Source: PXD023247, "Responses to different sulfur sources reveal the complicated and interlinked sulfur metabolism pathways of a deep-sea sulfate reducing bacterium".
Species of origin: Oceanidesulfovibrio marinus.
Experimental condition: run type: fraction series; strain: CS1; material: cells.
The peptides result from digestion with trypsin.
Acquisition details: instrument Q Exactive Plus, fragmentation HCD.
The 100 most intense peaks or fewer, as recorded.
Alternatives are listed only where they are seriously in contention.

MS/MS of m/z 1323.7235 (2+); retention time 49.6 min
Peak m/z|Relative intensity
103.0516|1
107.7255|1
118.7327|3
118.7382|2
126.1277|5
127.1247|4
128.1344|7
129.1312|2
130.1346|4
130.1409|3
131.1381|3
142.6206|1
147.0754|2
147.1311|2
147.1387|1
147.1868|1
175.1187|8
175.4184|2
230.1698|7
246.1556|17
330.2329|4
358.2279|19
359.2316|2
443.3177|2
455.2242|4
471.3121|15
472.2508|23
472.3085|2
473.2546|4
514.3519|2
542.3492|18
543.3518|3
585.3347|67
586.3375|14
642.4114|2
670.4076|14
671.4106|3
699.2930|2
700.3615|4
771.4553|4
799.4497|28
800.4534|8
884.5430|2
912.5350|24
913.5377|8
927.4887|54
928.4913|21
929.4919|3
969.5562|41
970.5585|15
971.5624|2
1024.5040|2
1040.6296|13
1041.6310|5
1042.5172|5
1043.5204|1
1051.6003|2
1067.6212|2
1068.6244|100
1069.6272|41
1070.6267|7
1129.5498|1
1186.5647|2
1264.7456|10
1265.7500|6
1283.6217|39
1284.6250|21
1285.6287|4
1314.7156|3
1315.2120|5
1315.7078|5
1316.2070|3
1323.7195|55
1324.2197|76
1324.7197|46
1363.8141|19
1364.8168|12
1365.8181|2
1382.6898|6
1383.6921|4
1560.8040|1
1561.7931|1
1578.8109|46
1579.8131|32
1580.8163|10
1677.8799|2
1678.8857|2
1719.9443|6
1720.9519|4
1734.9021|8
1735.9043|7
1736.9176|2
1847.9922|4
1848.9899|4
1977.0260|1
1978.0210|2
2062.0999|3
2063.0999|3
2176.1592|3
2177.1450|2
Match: [+229.1629]-QLAQELGVPVVPGSN[+0.9840]GAVDIPEAR (high, 99%)
Elemental formula: C113[13C]4H193N30[15N]O38; Theoretical neutral mass: 2645.4227 Da; Mass error: +3.7 ppm; Precursor neutral mass: 2645.432 Da; Order not fixed by the main ion series: P9-V10, G16-A17, P21-E22
Peak labels:
tag reporter	126.1277
tag reporter	127.1247
tag reporter	128.1344
tag reporter	129.1312
tag reporter	130.1346
tag reporter	130.1409
tag reporter	131.1381
y1	175.1187
cleaved tag	230.1698
y2	246.1556
a1	330.2329
b1	358.2279
b1 M+1	359.2316
a2	443.3177
y4-NH3	455.2242
b2	471.3121
y4	472.2508
y4 M+1	473.2546
a3	514.3519
b3	542.3492
b3 M+1	543.3518
y5	585.3347
y5 M+1	586.3375
a4	642.4114
b4	670.4076
b4 M+1	671.4106
y6	700.3615
a5	771.4553
b5	799.4497
b5 M+1	800.4534
a6	884.5430
b6	912.5350
b6 M+1	913.5377
y9	927.4887
y9 M+1	928.4913
y9 M+2	929.4919
b7	969.5562
b7 M+1	970.5585
b7 M+2	971.5624
y10-H2O	1024.5040
a8	1040.6296
a8 M+1	1041.6310
y10	1042.5172
y10 M+1	1043.5204
b8-NH3	1051.6003
b8	1068.6244
b8 M+1	1069.6272
b8 M+2	1070.6267
y11	1129.5498
y12	1186.5647
b10	1264.7456
b10 M+1	1265.7500
y13	1283.6217
y13 M+1	1284.6250
y13 M+2	1285.6287
precursor-H2O++	1314.7156
precursor-H2O++ M+1	1315.2120
precursor-H2O++ M+2	1315.7078
precursor-H2O++ M+3	1316.2070
precursor++	1323.7195
precursor++ M+1	1324.2197
precursor++ M+2	1324.7197
b11	1363.8141
b11 M+1	1364.8168
b11 M+2	1365.8181
y14	1382.6898
y14 M+1	1383.6921
y16-H2O	1560.8040
y16-NH3	1561.7931
y16	1578.8109
y16 M+1	1579.8131
y16 M+2	1580.8163
y17	1677.8799
y17 M+1	1678.8857
b15	1719.9443
b15 M+1	1720.9519
y18	1734.9021
y18 M+1	1735.9043
y18 M+2	1736.9176
b17	1847.9922
b17 M+1	1848.9899
y20	1977.0260
y20 M+1	1978.0210
b19	2062.0999
b19 M+1	2063.0999